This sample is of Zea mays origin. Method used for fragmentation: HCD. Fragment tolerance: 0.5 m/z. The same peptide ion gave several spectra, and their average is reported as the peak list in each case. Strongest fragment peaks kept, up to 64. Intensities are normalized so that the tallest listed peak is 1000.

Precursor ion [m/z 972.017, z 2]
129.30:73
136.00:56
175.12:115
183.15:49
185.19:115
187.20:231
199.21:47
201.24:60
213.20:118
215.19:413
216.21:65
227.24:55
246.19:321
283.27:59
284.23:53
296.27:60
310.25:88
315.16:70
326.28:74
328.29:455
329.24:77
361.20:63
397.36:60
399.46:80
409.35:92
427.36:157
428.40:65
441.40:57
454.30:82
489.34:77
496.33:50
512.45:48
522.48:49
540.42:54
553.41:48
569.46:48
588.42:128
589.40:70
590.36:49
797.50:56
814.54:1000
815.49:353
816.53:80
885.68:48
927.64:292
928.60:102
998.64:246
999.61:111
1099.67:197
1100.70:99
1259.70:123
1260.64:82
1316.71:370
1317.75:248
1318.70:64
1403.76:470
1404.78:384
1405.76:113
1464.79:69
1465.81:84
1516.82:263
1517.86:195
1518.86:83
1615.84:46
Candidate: TLLVLSGC[Carbamidomethyl]TALPEVQDAR - 99%
Modifications: carbamidomethylation on C8
Share of listed intensity explained: 77%
Bonds covered: 15 of 17
Order not shown by the fragments: T1-L2, P12-E13
Ion assignments:
175.12 → y1
246.19 → y2
361.20 → y3
489.34 → y4
588.42 → y5
814.54 → y7
927.64 → y8
998.64 → y9
1099.67 → y10
1259.70 → y11
1316.71 → y12
1403.76 → y13
1516.82 → y14
1615.84 → y15
215.19 → b2
328.29 → b3
427.36 → b4
540.42 → b5
797.50 → y7-NH3
310.25 → b3-H2O
409.35 → b4-H2O
522.48 → b5-H2O
187.20 → a2
399.46 → a4
512.45 → a5
815.49 → y7 13C
928.60 → y8 13C
999.61 → y9 13C
1100.70 → y10 13C
1260.64 → y11 13C
1317.75 → y12 13C
1404.78 → y13 13C
1517.86 → y14 13C